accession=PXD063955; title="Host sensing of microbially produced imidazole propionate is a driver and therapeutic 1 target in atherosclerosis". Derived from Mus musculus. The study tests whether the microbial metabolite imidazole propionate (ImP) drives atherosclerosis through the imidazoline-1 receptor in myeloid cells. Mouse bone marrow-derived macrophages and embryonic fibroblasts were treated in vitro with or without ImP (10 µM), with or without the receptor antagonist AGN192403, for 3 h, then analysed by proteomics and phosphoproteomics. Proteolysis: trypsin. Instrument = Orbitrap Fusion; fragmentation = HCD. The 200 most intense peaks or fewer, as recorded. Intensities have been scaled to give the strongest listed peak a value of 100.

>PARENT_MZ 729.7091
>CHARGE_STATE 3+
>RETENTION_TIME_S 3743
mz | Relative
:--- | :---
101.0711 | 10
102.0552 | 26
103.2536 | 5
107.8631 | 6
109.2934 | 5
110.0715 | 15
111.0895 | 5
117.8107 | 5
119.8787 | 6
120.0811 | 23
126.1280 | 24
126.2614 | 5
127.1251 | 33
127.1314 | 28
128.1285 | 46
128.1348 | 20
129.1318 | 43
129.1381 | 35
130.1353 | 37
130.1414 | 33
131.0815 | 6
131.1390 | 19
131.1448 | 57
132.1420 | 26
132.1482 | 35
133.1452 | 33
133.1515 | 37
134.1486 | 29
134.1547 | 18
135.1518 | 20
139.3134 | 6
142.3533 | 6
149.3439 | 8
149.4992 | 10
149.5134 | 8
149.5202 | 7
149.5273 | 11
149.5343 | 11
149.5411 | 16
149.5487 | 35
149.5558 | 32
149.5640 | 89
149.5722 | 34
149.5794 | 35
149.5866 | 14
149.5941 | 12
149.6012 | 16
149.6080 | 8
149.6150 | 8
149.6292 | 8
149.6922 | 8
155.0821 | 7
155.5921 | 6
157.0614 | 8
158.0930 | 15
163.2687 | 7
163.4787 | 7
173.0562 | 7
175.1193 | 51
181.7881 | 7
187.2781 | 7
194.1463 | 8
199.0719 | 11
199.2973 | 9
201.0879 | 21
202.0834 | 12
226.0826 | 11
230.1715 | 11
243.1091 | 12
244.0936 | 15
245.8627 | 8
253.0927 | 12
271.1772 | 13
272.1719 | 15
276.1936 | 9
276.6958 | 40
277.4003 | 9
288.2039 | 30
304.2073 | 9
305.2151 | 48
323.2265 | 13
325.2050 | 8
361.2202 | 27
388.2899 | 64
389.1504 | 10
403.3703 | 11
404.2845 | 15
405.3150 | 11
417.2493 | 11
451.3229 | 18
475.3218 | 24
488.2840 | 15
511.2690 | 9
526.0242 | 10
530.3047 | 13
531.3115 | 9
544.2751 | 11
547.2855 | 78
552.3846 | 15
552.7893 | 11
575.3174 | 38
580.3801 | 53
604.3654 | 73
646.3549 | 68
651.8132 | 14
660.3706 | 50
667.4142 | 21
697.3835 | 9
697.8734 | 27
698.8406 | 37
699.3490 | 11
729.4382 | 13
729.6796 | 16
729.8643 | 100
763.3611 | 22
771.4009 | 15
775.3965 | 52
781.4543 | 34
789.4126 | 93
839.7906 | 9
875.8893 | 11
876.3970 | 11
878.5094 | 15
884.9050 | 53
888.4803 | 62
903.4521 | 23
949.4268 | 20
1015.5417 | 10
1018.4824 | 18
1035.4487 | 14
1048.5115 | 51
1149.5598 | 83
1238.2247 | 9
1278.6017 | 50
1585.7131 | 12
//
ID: K[TMTpro]FSNQETC[Carbamidomethyl]VEIGESVR, 0.98
Elemental formula: C86[13C]7H152N24[15N]2O32S | Mass error: +4.2 ppm | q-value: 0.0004 | Order not fixed by the main ion series: K1-F2, G12-E13, S14-V15
Fragment matches:
Imm-Q 101.0711
Imm-E 102.0552
Imm-F 120.0811
reporter 126.1280
reporter 127.1251
reporter 127.1314
reporter 128.1285
reporter 128.1348
reporter 129.1318
reporter 129.1381
reporter 130.1353
reporter 130.1414
reporter 131.1390
reporter 131.1448
reporter 132.1420
reporter 132.1482
reporter 133.1452
reporter 133.1515
reporter 134.1486
reporter 134.1547
reporter 135.1518
y1-17 158.0930
y1 175.1193
whole tag 305.2151
b3-18(2+) 325.2050
y3 361.2202
internal C[Carbamidomethyl]VE 389.1504
a1 405.3150
b6-17(2+) 511.2690
y5 547.2855
a2 552.3846
b2 580.3801
y6 660.3706
b3 667.4142
y7-18 771.4009
b4 781.4543
y7 789.4126
y8 888.4803
y9 1048.5115
y10 1149.5598
y11 1278.6017